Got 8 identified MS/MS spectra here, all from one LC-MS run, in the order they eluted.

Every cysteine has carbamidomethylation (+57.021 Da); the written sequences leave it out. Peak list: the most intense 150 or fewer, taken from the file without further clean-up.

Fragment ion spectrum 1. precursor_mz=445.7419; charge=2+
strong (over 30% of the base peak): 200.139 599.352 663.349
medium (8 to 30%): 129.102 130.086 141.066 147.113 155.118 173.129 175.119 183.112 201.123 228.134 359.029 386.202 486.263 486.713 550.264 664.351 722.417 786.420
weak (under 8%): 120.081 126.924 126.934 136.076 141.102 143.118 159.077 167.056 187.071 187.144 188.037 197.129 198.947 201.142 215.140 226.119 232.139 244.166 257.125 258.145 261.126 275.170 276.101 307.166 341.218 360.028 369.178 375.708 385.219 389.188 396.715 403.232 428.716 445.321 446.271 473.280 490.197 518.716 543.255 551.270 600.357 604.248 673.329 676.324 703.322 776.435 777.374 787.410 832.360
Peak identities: [(129.102, "y(1)-H2O"), (130.086, "y(1)-NH3"), (147.113, "y(1)"), (200.139, "a(2)"), (201.142, "a(2) 13C"), (228.134, "b(2)"), (257.125, "QQ internal"), (258.145, "y(2)-NH3"), (261.126, "LM(+15.99) internal"), (275.170, "y(2)"), (276.101, "M(+15.99)Q internal"), (341.218, "b(3)"), (385.219, "y(3)-H2O"), (386.202, "y(3)-NH3"), (389.188, "LM(+15.99)Q internal"), (403.232, "y(3)"), (486.263, "y(4)-CH4SO"), (550.264, "y(4)"), (551.270, "y(4) 13C"), (599.352, "y(5)-CH4SO"), (600.357, "y(5)-CH4SO 13C"), (663.349, "y(5)"), (664.351, "y(5) 13C"), (776.435, "y(6)")]
Top hit: NLLM(+15.99)QQK
Reliability: almost certain, 99%
Modifications: oxidation on M4; Theoretical neutral mass: 889.4691 Da; Precursor error: +0.1 ppm

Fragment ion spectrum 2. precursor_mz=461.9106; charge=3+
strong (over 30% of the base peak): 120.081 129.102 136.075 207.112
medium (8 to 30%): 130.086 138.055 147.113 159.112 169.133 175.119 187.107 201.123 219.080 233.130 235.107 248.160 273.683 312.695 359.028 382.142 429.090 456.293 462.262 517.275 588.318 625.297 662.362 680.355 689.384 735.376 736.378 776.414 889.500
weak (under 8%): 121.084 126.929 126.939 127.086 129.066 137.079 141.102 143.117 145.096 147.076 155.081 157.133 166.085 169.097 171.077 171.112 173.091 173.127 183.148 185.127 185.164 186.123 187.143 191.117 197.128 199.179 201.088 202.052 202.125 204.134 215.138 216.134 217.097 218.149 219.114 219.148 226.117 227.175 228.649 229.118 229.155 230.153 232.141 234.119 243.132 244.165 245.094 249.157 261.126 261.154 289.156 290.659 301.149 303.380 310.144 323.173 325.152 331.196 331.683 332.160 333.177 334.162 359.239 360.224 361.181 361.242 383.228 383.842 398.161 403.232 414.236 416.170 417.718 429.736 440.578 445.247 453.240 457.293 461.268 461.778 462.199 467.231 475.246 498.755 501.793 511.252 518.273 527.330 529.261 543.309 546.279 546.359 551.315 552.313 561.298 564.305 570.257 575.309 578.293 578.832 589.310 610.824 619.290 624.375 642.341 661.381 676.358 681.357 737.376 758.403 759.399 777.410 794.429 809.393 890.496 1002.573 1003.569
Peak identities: [(129.102, "y(1)-H2O"), (130.086, "y(1)-NH3"), (136.075, "imm(Y)"), (137.079, "imm(Y) 13C"), (147.113, "y(1)"), (207.112, "a(2)"), (217.097, "b(2)-H2O"), (230.153, "y(2)-H2O"), (235.107, "b(2)"), (248.160, "y(2)"), (273.683, "y(5)^2+"), (301.149, "DGK internal"), (331.196, "y(6)^2+"), (332.160, "AM(+15.99)I internal"), (361.242, "y(3)"), (382.142, "b(3)"), (414.236, "DGKI internal"), (440.578, "parent-CH4SO^3+"), (445.247, "y(8)^2+"), (501.793, "y(9)^2+"), (543.309, "y(10)-CH4SO^2+"), (546.359, "y(5)"), (575.309, "y(10)^2+"), (578.832, "y(11)-CH4SO^2+"), (610.824, "y(11)^2+"), (661.381, "y(6)"), (758.403, "y(7)-H2O"), (759.399, "y(7)-NH3"), (776.414, "y(7)"), (777.410, "y(7) 13C"), (889.500, "y(8)"), (890.496, "y(8) 13C"), (1002.573, "y(9)"), (1003.569, "y(9) 13C")]
Top hit: YAM(+15.99)IIDDGKITK
Reliability: almost certain, 99%
Modifications: oxidation on M3; Theoretical neutral mass: 1382.7116 Da; Precursor error: -1.1 ppm

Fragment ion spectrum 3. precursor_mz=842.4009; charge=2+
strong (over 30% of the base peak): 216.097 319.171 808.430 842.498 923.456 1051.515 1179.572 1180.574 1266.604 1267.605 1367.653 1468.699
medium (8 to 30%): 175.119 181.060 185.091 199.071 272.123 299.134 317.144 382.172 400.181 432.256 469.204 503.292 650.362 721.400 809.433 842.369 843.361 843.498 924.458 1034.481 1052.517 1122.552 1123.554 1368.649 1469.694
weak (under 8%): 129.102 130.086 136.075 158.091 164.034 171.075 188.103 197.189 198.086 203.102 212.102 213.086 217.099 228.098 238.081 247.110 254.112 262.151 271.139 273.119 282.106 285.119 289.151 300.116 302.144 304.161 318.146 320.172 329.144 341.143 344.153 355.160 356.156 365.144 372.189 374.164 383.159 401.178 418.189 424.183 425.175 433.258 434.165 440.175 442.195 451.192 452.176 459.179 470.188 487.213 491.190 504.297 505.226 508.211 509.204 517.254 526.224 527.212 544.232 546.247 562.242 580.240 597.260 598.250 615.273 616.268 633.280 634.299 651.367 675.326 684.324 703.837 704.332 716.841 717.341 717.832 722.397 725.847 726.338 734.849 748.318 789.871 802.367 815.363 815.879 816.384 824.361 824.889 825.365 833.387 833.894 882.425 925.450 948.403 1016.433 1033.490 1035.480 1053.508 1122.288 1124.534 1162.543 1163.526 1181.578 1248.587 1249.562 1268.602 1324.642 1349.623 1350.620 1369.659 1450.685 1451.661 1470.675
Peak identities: [(158.091, "y(1)-NH3"), (175.119, "y(1)"), (185.091, "TT-H2O internal"), (188.103, "a(2)"), (198.086, "b(2)-H2O"), (199.071, "b(2)-NH3"), (203.102, "TT internal"), (216.097, "b(2)"), (217.099, "b(2) 13C"), (262.151, "y(2)"), (289.151, "a(3)"), (299.134, "b(3)-H2O"), (300.116, "b(3)-NH3"), (302.144, "y(3)-NH3"), (317.144, "b(3)"), (318.146, "b(3) 13C"), (319.171, "y(3)"), (320.172, "y(3) 13C"), (344.153, "SGAQ internal"), (400.181, "b(4)-H2O"), (418.189, "b(4)"), (432.256, "y(4)"), (433.258, "y(4) 13C"), (487.213, "b(5)-H2O"), (503.292, "y(5)"), (504.297, "y(5) 13C"), (505.226, "b(5)"), (517.254, "y(10)-H2O^2+"), (544.232, "b(6)-H2O"), (562.242, "b(6)"), (615.273, "b(7)-H2O"), (633.280, "b(7)"), (650.362, "y(6)"), (651.367, "y(6) 13C"), (675.326, "y(14)-H2O^2+"), (684.324, "y(14)^2+"), (721.400, "y(7)"), (722.397, "y(7) 13C"), (725.847, "y(15)-H2O^2+"), (726.338, "y(15)-NH3^2+"), (734.849, "y(15)^2+"), (789.871, "y(16)-H2O^2+"), (808.430, "y(8)"), (809.433, "y(8) 13C"), (833.387, "parent-H2O^2+"), (833.894, "parent-H2O^2+ 13C"), (923.456, "y(9)"), (924.458, "y(9) 13C"), (1016.433, "b(11)-H2O"), (1034.481, "y(10)-NH3"), (1035.480, "y(10)-NH3 13C"), (1051.515, "y(10)"), (1052.517, "y(10) 13C"), (1122.552, "y(11)"), (1123.554, "y(11) 13C"), (1162.543, "y(12)-NH3"), (1179.572, "y(12)"), (1180.574, "y(12) 13C"), (1181.578, "y(12) 13C2"), (1248.587, "y(13)-H2O"), (1266.604, "y(13)"), (1267.605, "y(13) 13C"), (1268.602, "y(13) 13C2"), (1350.620, "y(14)-NH3"), (1367.653, "y(14)"), (1368.649, "y(14) 13C"), (1369.659, "y(14) 13C2"), (1450.685, "y(15)-H2O"), (1451.661, "y(15)-NH3"), (1468.699, "y(15)"), (1469.694, "y(15) 13C")]
Top hit: SQTTSGAQDSAFAIGSR
Reliability: almost certain, 99%
Modifications: none; Theoretical neutral mass: 1682.7860 Da; Precursor error: +0.7 ppm

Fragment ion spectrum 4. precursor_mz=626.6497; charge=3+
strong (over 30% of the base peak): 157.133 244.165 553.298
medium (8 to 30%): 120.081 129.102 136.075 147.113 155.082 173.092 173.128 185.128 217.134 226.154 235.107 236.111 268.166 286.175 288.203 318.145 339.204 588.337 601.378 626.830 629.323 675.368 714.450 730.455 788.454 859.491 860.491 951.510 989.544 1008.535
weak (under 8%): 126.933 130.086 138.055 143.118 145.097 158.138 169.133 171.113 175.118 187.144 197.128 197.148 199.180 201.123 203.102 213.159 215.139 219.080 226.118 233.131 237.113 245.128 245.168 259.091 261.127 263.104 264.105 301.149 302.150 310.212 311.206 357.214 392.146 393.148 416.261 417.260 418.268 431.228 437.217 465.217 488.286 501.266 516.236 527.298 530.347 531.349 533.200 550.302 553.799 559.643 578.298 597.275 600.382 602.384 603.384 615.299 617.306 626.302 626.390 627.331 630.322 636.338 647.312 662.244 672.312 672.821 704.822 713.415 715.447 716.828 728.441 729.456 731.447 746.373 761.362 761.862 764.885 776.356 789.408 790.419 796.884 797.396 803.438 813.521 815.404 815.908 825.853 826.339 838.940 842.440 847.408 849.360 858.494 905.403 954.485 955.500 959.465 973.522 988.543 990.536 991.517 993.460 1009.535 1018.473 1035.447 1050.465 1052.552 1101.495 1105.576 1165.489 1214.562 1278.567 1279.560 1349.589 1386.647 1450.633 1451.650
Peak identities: [(129.102, "y(1)-H2O"), (130.086, "y(1)-NH3"), (147.113, "y(1)"), (157.133, "a(2)"), (158.138, "a(2) 13C"), (185.128, "b(2)"), (226.154, "y(2)-H2O"), (244.165, "y(2)"), (245.168, "y(2) 13C"), (268.166, "b(3)-H2O"), (286.175, "b(3)"), (339.204, "b(4)-H2O"), (357.214, "b(4)"), (501.266, "y(5)"), (629.323, "y(7)"), (630.322, "y(7) 13C"), (647.312, "y(12)^2+"), (672.821, "y(13)-CH4SO^2+"), (704.822, "y(13)^2+"), (713.415, "b(7)"), (761.362, "y(14)^2+"), (761.862, "y(14)^2+ 13C"), (764.885, "y(15)-CH4SO^2+"), (776.356, "y(8)"), (796.884, "y(15)^2+"), (815.404, "y(16)-CH4SO^2+"), (815.908, "y(16)-CH4SO^2+ 13C"), (842.440, "b(8)-H2O"), (847.408, "y(16)^2+"), (905.403, "y(9)"), (954.485, "y(10)-CH4SO"), (973.522, "b(9)"), (1018.473, "y(10)")]
Top hit: ALTAIDKM(+15.99)IEM(+15.99)GAAADPK
Reliability: almost certain, 99%
Modifications: oxidation on M8 and oxidation on M11; Theoretical neutral mass: 1876.9274 Da; Precursor error: -0.1 ppm

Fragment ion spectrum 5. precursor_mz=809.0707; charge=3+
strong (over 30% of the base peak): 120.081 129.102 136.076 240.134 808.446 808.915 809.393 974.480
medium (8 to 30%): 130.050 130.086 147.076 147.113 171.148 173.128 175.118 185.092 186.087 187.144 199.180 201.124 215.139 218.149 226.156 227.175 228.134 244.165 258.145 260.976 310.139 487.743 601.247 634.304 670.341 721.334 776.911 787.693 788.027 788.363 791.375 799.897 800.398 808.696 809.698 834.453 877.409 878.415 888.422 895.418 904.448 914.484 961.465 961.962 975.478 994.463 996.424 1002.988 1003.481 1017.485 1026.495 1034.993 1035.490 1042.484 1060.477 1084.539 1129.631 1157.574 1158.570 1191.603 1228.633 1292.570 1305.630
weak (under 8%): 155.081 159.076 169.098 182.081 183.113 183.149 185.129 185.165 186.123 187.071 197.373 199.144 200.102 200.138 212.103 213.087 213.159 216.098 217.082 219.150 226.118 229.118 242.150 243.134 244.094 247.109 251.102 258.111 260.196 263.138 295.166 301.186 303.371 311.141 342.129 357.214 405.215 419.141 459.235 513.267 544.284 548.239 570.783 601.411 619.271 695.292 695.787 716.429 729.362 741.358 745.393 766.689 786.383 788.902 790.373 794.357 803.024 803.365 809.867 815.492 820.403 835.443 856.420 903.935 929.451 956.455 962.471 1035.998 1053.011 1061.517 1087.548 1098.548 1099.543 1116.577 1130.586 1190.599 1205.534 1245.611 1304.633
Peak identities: [(120.081, "imm(F)"), (129.102, "y(1)-H2O"), (130.086, "y(1)-NH3"), (147.113, "y(1)"), (159.076, "b(2)"), (240.134, "b(3)-H2O"), (258.145, "b(3)"), (260.196, "y(2)"), (357.214, "b(4)"), (601.411, "y(5)"), (716.429, "y(6)"), (745.393, "y(13)^2+"), (788.902, "y(14)^2+"), (815.492, "y(7)"), (903.935, "y(16)^2+"), (961.465, "y(17)^2+"), (961.962, "y(17)^2+ 13C"), (962.471, "y(17)^2+ 13C2"), (1026.495, "y(18)-NH3^2+"), (1034.993, "y(18)^2+"), (1035.490, "y(18)^2+ 13C"), (1035.998, "y(18)^2+ 13C2"), (1084.539, "y(19)^2+"), (1129.631, "y(10)")]
Top hit: GTVVFDTESNM(+15.99)VGQEVDVNKIK
Reliability: highly likely, 90%
Modifications: oxidation on M11; Theoretical neutral mass: 2424.1843 Da; Precursor error: +2.5 ppm

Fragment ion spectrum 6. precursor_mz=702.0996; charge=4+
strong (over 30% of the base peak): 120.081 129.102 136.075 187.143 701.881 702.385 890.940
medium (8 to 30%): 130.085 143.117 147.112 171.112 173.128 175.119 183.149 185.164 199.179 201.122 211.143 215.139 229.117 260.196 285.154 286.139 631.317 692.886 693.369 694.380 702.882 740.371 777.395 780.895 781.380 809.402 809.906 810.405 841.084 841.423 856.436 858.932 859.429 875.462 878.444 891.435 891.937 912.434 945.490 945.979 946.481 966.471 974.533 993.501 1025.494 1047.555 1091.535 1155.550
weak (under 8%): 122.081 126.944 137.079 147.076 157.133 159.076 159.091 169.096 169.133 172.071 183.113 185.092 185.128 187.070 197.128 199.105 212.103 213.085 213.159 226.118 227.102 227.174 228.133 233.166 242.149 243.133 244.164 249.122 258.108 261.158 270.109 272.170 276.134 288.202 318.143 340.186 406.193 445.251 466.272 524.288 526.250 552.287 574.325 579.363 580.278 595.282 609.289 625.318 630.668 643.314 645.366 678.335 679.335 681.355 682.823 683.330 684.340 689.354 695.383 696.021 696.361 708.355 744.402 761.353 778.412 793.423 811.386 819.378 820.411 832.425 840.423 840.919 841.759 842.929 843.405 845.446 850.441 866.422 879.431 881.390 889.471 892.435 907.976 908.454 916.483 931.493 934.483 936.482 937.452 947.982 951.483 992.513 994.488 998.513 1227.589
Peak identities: [(136.075, "imm(Y)"), (137.079, "imm(Y) 13C"), (143.117, "a(2)"), (171.112, "b(2)"), (175.119, "y(1)"), (270.109, "GDP internal"), (286.139, "b(3)"), (318.143, "YGP internal"), (340.186, "PLE internal"), (466.272, "y(3)"), (526.250, "PLEAD internal"), (579.363, "y(4)"), (625.318, "b(6)"), (678.335, "b(7)-H2O"), (682.823, "y(11)^2+"), (683.330, "y(11)^2+ 13C"), (694.380, "y(5)"), (695.383, "y(5) 13C"), (780.895, "y(13)^2+"), (809.402, "y(14)^2+"), (809.906, "y(14)^2+ 13C"), (810.405, "y(14)^2+ 13C2"), (811.386, "b(8)"), (858.932, "y(15)-CH4SO^2+"), (859.429, "y(15)-CH4SO^2+ 13C"), (890.940, "y(15)^2+"), (891.435, "y(15)^2+ 13C"), (891.937, "y(15)^2+ 13C2"), (892.435, "y(15)^2+ 13C3"), (912.434, "b(9)"), (993.501, "y(8)-H2O"), (994.488, "y(8)-NH3"), (1025.494, "b(10)"), (1155.550, "y(20)^2+"), (1227.589, "y(10)")]
Top hit: IGDPLEADTLYGPVHSEM(+15.99)AVDIYKR
Reliability: almost certain, 99%
Modifications: oxidation on M18; Theoretical neutral mass: 2804.3691 Da; Precursor error: +0.1 ppm

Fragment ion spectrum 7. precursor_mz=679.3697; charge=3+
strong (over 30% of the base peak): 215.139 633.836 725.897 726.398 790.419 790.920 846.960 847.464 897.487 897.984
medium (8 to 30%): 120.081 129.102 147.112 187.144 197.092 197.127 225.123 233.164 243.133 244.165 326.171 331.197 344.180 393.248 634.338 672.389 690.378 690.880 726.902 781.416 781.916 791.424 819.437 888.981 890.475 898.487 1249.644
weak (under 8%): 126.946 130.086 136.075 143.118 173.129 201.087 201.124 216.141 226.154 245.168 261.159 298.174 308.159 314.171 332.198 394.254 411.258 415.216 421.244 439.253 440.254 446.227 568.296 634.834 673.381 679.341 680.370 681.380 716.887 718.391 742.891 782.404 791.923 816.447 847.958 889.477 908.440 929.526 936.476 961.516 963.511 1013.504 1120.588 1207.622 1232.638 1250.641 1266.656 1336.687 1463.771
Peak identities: [(129.102, "y(1)-H2O"), (130.086, "y(1)-NH3"), (147.112, "y(1)"), (201.087, "EA internal"), (215.139, "a(2)"), (216.141, "a(2) 13C"), (225.123, "b(2)-H2O"), (226.154, "y(2)-H2O"), (243.133, "b(2)"), (244.165, "y(2)"), (245.168, "y(2) 13C"), (314.171, "y(3)-NH3"), (326.171, "b(3)-H2O"), (331.197, "y(3)"), (332.198, "y(3) 13C"), (344.180, "b(3)"), (415.216, "TIEA internal"), (439.253, "b(4)-H2O"), (440.254, "b(4)-H2O 13C"), (446.227, "y(4)"), (568.296, "b(5)-H2O"), (633.836, "y(11)^2+"), (634.338, "y(11)^2+ 13C"), (634.834, "y(11)^2+ 13C2"), (672.389, "y(6)"), (690.378, "y(12)^2+"), (690.880, "y(12)^2+ 13C"), (716.887, "y(13)-H2O^2+"), (725.897, "y(13)^2+"), (726.398, "y(13)^2+ 13C"), (726.902, "y(13)^2+ 13C2"), (781.416, "y(14)-H2O^2+"), (781.916, "y(14)-H2O^2+ 13C"), (790.419, "y(14)^2+"), (790.920, "y(14)^2+ 13C"), (791.424, "y(14)^2+ 13C2"), (791.923, "y(14)^2+ 13C3"), (846.960, "y(15)^2+"), (847.464, "y(15)^2+ 13C"), (847.958, "y(15)^2+ 13C2"), (897.487, "y(16)^2+"), (897.984, "y(16)^2+ 13C"), (898.487, "y(16)^2+ 13C2"), (1013.504, "y(9)"), (1232.638, "b(11)-NH3"), (1249.644, "y(11)-NH3"), (1250.641, "y(11)-NH3 13C"), (1266.656, "y(11)")]
Top hit: ELTIEAIPRPEDLLDSPK
Reliability: almost certain, 99%
Modifications: none; Theoretical neutral mass: 2035.0837 Da; Precursor error: +1.7 ppm

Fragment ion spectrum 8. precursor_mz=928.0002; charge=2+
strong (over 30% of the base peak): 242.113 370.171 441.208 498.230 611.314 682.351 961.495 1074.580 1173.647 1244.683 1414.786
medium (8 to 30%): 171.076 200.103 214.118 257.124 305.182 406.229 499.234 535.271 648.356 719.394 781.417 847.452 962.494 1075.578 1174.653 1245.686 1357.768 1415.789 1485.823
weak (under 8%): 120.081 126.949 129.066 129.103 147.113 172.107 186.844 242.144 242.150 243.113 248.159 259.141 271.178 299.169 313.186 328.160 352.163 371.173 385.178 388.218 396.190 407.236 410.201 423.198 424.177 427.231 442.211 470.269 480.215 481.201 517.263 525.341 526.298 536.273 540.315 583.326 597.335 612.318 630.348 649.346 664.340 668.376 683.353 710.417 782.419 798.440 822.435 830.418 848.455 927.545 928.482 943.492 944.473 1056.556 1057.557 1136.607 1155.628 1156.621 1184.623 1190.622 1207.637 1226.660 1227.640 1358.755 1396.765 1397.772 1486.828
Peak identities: [(129.066, "GA internal"), (129.103, "y(1)-H2O"), (147.113, "y(1)"), (171.076, "b(2)"), (172.107, "AQ-CO internal"), (200.103, "AQ internal"), (214.118, "a(3)"), (242.113, "b(3)"), (242.150, "AGL internal"), (248.159, "y(2)"), (257.124, "GAQ internal"), (305.182, "y(3)"), (313.186, "QAI internal"), (328.160, "GAQA internal"), (352.163, "b(4)-H2O"), (370.171, "b(4)"), (371.173, "b(4) 13C"), (388.218, "y(4)-H2O"), (406.229, "y(4)"), (407.236, "y(4) 13C"), (423.198, "b(5)-H2O"), (424.177, "b(5)-NH3"), (427.231, "LNQA internal"), (441.208, "b(5)"), (442.211, "b(5) 13C"), (480.215, "b(6)-H2O"), (481.201, "b(6)-NH3"), (498.230, "b(6)"), (499.234, "b(6) 13C"), (517.263, "y(5)-H2O"), (535.271, "y(5)"), (536.273, "y(5) 13C"), (611.314, "b(7)"), (612.318, "b(7) 13C"), (630.348, "y(6)-H2O"), (648.356, "y(6)"), (664.340, "b(8)-H2O"), (682.351, "b(8)"), (683.353, "b(8) 13C"), (719.394, "y(7)"), (781.417, "b(9)"), (782.419, "b(9) 13C"), (798.440, "y(16)-H2O^2+"), (830.418, "y(8)-NH3"), (847.452, "y(8)"), (848.455, "y(8) 13C"), (943.492, "y(9)-H2O"), (944.473, "y(9)-NH3"), (961.495, "y(9)"), (962.494, "y(9) 13C"), (1074.580, "y(10)"), (1075.578, "y(10) 13C"), (1136.607, "b(12)"), (1155.628, "y(11)-H2O"), (1173.647, "y(11)"), (1174.653, "y(11) 13C"), (1190.622, "b(13)-NH3"), (1207.637, "b(13)"), (1244.683, "y(12)"), (1245.686, "y(12) 13C"), (1357.768, "y(13)"), (1396.765, "y(14)-H2O"), (1397.772, "y(14)-NH3"), (1414.786, "y(14)"), (1415.789, "y(14) 13C"), (1485.823, "y(15)"), (1486.828, "y(15) 13C")]
Top hit: (+42.01)-AGAQAGLAVLNQAIETGTK
Reliability: almost certain, 99%
Modifications: acetylation on the N-terminus; Theoretical neutral mass: 1853.9847 Da; Precursor error: +0.6 ppm

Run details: Cleaved with trypsin. Ion dissociation was performed by HCD.